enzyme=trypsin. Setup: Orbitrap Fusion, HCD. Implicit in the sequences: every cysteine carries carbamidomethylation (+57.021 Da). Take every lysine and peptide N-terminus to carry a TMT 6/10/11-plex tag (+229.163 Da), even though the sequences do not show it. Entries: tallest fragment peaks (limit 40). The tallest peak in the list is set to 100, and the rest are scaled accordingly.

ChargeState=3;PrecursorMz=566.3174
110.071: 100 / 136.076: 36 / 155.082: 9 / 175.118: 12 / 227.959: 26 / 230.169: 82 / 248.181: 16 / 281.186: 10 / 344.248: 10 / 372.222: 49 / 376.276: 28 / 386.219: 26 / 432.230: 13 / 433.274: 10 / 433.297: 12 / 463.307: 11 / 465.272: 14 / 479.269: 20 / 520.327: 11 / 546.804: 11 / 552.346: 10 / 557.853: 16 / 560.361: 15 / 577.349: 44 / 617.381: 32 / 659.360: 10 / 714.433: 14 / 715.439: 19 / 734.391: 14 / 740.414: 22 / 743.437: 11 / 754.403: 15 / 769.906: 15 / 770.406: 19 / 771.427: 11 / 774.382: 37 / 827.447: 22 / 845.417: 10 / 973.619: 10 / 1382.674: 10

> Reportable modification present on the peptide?
None.

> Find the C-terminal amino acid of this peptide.
K, that is, lysine.

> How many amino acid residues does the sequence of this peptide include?
The peptide is 11 residues long.

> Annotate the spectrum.
376.28 (y1), 433.30 (y2), 520.33 (y3), 577.35 (y4), 740.41 (y5), 827.45 (y6), 771.43 (b4), 386.22 (b4(2+)), 479.27 (b6(2+)), 754.40 (b4-NH3), 743.44 (a4), 136.08 (Y immonium), 230.17 (tag ion)

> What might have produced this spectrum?
RQQEVSYGSGK, 99%